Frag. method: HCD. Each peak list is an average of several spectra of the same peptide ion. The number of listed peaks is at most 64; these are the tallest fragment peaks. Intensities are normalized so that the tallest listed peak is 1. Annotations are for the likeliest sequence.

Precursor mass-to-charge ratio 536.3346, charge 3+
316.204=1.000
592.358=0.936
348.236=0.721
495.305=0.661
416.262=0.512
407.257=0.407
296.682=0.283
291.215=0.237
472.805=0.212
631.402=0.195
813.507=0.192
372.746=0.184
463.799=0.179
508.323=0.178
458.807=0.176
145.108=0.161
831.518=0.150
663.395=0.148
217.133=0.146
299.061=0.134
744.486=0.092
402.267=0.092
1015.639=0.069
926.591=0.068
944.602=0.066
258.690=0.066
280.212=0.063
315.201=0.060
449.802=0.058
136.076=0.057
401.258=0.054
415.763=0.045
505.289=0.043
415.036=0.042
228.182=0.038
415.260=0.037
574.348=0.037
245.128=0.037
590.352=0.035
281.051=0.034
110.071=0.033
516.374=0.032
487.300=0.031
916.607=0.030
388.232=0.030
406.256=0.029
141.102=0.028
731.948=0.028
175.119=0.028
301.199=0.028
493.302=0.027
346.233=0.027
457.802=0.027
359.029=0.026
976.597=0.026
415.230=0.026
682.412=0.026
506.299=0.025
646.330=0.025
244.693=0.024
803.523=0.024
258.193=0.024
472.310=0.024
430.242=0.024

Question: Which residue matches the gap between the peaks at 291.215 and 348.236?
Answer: They sit 57.021 apart, and that matches glycine (G) (residue mass 57.021).

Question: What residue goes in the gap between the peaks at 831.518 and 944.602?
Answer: The two peaks differ by 113.084; this matches leucine or isoleucine (L/I), residue mass 113.084.

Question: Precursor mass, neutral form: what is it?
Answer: 1605.982 Da, where the mass equals 3 times (m/z − 1.00728).

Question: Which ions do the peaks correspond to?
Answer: y1 +K[iTRAQ4plex] (291.215); y2 +G (348.236); y3 +F (495.305); y4 +P (592.358); y4^2 (296.682); y5 +A (663.395); y8 +ISL (976.597); y10^2 +K[iTRAQ4plex]D (682.412); b2 +[iTRAQ4plex]-VK[iTRAQ4plex] (516.374); b2^2 (258.690); b3 +D (631.402); b3^2 (316.204); b4 +I (744.486); b4^2 (372.746); b5 +S (831.518); b5^2 (416.262); b6 +L (944.602); b6^2 (472.805); b7 +A (1015.639); b7^2 (508.323); y4-H2O (574.348); b5-H2O (813.507); b5-H2O^2 (407.257); b6-H2O (926.591); b6-H2O^2 (463.799); a5 (803.523); a6 (916.607); internal-PF-CO (217.133); internal-PF (245.128); internal-K[iTRAQ4plex]D (388.232); tag ion (145.108)

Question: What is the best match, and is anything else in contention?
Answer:
- [iTRAQ4plex]-VK[iTRAQ4plex]DISLAPFGK[iTRAQ4plex] (0.99)

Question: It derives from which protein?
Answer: Adenosylhomocysteinase (PFE1050w, P50250), residues 8 to 18.